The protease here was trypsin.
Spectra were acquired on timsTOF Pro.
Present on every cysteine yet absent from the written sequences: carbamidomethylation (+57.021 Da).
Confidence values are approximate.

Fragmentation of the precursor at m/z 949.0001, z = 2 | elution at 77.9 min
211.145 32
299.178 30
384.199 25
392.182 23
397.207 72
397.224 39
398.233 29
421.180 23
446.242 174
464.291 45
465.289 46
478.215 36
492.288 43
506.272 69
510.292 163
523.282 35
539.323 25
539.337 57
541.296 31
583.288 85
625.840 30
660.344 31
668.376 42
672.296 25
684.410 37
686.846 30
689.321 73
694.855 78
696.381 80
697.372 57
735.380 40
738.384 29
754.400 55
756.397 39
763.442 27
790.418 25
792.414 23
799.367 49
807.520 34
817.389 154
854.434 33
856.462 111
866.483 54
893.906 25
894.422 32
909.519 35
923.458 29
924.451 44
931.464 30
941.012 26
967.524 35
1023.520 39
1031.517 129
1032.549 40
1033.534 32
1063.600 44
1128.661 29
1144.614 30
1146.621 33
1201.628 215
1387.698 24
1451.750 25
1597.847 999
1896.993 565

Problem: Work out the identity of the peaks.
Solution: y_4 446.242, y_6 +NE 689.321, y_7 +Q 817.389, y_9 +TI 1031.517, y_10 +L 1144.614, y_11 +G 1201.628, y_12 +W 1387.698, y_14 +PI 1597.847, b_4 397.207, b_5 +I 510.292, b_6 +W 696.381, b_8 +GL 866.483, b_9 +T 967.524, b_13 1451.750, y_6-NH3 672.296, y_7-H2O 799.367, y_14-H2O++ 790.418, b_5-H2O 492.288, b_7-H2O 735.380, a_6 668.376, prec 1896.993, internal-IP 211.145, internal-PIW 397.224

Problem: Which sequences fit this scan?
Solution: EGIPIWGLTIQNEPMAK - 99%